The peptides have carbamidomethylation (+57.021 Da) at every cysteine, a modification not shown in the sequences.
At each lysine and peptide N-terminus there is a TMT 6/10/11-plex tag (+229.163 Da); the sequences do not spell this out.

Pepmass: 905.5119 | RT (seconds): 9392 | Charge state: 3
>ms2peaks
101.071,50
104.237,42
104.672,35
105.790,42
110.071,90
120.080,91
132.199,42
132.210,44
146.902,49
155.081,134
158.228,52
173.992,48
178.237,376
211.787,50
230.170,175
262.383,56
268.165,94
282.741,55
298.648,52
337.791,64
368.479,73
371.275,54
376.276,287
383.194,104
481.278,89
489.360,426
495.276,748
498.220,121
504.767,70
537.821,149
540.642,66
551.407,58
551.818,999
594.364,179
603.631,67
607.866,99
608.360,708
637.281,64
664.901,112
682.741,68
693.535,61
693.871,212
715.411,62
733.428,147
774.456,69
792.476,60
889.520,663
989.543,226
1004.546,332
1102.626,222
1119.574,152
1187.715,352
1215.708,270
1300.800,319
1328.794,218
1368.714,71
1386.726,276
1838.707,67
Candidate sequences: {"RVPFMELIIPGLDN[Deamidated]GVEDLK": 0.99}
Modified residues: deamidation on N14; Chemical formula: C118[13C]8H206N26[15N]2O35S; Explained intensity: 75%; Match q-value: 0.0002; Protein's organism: Felis catus; Order not shown by the fragments: R1-E6, P10-L12, G15-V16, E17-D18
Interpreted peaks: 120.080 -> Imm-F; 155.081 -> internal-PG; 230.170 -> whole tag; 268.165 -> internal-IPG; 376.276 -> y(1); 383.194 -> internal-PGLD; 489.360 -> y(2); 495.276 -> b(6)^2+; 498.220 -> internal-PGLDN[Deamidated]; 551.818 -> b(7)^2+; 608.360 -> b(8)^2+; 664.901 -> b(9)^2+; 693.871 -> y(11)^2+; 733.428 -> y(4); 889.520 -> y(6); 989.543 -> b(6); 1004.546 -> y(7); 1102.626 -> b(7); 1119.574 -> y(8); 1187.715 -> a(8); 1215.708 -> b(8); 1300.800 -> a(9); 1328.794 -> b(9); 1368.714 -> y(11)-H2O; 1386.726 -> y(11)

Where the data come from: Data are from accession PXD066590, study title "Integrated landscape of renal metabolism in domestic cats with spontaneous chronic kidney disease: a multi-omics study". The sample comes from Felis catus. The digesting enzyme was trypsin. For these measurements the instrument was Orbitrap Fusion Lumos.